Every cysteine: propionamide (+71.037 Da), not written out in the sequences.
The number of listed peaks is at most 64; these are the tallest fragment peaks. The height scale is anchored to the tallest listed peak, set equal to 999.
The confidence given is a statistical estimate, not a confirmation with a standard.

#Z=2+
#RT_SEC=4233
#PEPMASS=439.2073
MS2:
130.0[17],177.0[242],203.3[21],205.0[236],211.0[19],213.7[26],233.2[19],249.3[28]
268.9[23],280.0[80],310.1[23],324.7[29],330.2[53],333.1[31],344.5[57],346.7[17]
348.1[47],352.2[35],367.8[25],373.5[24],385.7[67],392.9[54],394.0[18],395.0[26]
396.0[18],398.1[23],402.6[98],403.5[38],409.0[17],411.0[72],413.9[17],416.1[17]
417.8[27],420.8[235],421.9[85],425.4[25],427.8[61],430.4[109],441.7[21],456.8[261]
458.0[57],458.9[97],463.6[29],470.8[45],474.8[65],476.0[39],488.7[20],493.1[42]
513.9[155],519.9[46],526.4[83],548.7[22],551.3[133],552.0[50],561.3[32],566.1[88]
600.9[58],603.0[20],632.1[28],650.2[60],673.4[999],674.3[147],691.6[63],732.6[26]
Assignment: GFFDYTK - 80%
Peak annotations:
y4: 526.4
y5: 673.4
b2: 205.0
b3: 352.2
a2: 177.0
p-H2O^2: 430.4
y5 iso1: 674.3

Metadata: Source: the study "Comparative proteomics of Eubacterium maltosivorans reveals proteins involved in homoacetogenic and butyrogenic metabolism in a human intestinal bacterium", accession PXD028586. The sample originates from Eubacterium maltosivorans. The sample: material: cells; time: late exponential phase. Peptides were produced with trypsin as the protease. Spectra from LTQ Orbitrap, fragmentation method CID. Low-resolution MS/MS; allow 0.5 m/z on fragment masses.